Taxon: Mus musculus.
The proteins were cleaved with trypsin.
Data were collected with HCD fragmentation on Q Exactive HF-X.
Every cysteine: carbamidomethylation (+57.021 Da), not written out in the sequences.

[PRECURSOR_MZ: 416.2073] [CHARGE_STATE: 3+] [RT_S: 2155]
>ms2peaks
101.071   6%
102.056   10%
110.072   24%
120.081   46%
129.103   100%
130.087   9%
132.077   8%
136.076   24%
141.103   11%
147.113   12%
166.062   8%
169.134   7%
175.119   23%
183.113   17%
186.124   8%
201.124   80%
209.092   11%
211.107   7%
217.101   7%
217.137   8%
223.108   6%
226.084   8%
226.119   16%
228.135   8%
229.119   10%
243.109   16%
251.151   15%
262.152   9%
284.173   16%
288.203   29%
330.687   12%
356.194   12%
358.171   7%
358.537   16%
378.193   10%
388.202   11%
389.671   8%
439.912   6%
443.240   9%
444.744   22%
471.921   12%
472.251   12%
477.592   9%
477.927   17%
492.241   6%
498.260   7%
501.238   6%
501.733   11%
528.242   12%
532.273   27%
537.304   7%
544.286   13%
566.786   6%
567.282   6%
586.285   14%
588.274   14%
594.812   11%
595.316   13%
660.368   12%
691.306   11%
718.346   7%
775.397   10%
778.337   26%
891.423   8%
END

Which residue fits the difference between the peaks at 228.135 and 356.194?
For a gap of 128.059, the match is glutamine (Q), with residue mass 128.059.

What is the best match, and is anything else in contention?
LNQISYEDHK (0.99)

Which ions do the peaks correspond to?
Q immonium (101.071) | E immonium (102.056) | H immonium (110.072) | y1-H2O (129.103) | y1-NH3 (130.087) | Y immonium (136.076) | y1 (147.113) | b2-NH3 (211.107) | b2 (228.135) | y2 (284.173) | b3 (356.194) | y6(2+) (389.671) | y8-H2O(2+) (501.238) | y8-NH3(2+) (501.733) | y4 (528.242) | y5 (691.306) | y6 (778.337) | y7 (891.423)

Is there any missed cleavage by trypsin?
The peptide contains none.

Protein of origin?
Complement factor B (Cfb, P04186), residues 336 to 345; the same sequence is also encoded elsewhere (other genes: 1).

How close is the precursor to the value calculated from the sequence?
The error is +0.9 ppm relative to the theoretical m/z of 416.2069.